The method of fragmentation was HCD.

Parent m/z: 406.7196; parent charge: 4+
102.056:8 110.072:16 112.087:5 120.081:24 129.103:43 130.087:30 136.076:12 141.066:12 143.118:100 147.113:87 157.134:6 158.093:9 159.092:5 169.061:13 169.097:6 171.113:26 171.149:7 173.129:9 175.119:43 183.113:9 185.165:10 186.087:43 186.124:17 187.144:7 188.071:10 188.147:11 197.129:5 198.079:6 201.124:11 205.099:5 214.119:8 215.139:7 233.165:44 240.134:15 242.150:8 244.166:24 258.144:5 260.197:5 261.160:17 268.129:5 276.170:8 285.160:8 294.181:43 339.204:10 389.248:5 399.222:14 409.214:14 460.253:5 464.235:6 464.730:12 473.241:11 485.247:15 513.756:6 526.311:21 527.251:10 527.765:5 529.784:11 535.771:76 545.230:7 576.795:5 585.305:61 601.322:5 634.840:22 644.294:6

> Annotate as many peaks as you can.
175.119  y1 +R
276.170  y2 +T
389.248  y3 +L
526.311  y4 +H
399.222  y6++ +RD
485.247  y8++ +GD
535.771  y9++ +T
585.305  y10++ +V
634.840  y11++ +V
171.113  b2 +GL
242.150  b3 +A
158.093  y1-NH3
186.124  y3-H2O++
576.795  y10-NH3++
143.118  a2
173.129  int. VT-CO
183.113  int. VT-H2O
186.087  int. AN
187.144  int. LT-CO
197.129  int. LT-H2O
201.124  int. VT
214.119  int. NV
215.139  int. LT
240.134  int. VTG-H2O
258.144  int. VTG
110.072  Imm-H
112.087  Imm-R-NH3

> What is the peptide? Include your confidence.
GLANVVTGDRDHLTR
Estimated confidence: 99%

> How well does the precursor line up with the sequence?
Using the theoretical m/z of 406.7195, one obtains an error of +0.3 ppm.

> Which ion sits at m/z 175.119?
m/z 175.119 represents y1, namely the last residue (R), charge 1+.